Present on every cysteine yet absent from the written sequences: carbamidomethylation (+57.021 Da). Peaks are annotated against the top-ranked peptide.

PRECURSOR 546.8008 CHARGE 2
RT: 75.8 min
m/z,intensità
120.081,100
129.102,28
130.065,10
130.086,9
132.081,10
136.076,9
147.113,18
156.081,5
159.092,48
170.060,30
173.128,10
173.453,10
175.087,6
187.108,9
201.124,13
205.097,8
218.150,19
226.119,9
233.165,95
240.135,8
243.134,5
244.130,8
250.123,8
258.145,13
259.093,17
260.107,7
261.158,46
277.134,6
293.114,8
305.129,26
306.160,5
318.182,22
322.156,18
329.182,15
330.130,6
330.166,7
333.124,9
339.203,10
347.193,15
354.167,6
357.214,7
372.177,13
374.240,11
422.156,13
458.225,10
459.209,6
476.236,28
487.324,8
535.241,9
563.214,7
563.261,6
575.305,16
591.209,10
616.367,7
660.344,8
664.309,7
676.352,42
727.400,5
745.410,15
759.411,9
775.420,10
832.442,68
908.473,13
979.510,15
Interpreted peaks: y1 at 147.113; y2 at 218.150; y3 at 347.193; y4 at 476.236; y5 at 575.305; y6 at 676.352; y7 at 775.420; y8 at 832.442; y9 at 979.510; b2 at 261.158; b3 at 318.182; y1-H2O at 129.102; y1-NH3 at 130.086; y2-NH3 at 201.124; y3-H2O at 329.182; y3-NH3 at 330.166; y4-H2O at 458.225; y4-NH3 at 459.209; a2 at 233.165; int(FG) at 205.097; int(GVT-H2O) at 240.135; int(GVT) at 258.145; int(EE) at 259.093; int(EEA) at 330.130; int(GVTV) at 357.214; Imm-F at 120.081
ID: LFGVTVEEAK
Confidence: 0.99
Close rivals: none
Mods: none | Formula: C50H81N11O16 | Precursor error: +0.7 ppm | Share of listed intensity explained: 61% | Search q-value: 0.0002 | Protein: Protein translocase subunit SecD (secD, D5RBP1) | Location: 402-411 | Organism: Fusobacterium nucleatum | Observed mass: 1091.587 Da | Order taken from the database: none
Probable co-eluting peptide: WYEELINK [z=2] - y3 at 374.240; y4 at 487.324; y5 at 616.367; y6 at 745.410; y7 at 908.473

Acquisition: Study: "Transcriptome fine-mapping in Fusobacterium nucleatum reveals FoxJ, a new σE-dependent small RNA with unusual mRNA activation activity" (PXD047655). Derived from Fusobacterium nucleatum subsp. nucleatum ATCC 23726. Conditions of this sample: strain: ATCC 23726; material: cells; genome: NZ_CP028109.1. The peptides result from digestion with trypsin. The mass spectrometer used was Orbitrap Fusion, with HCD as the fragmentation method.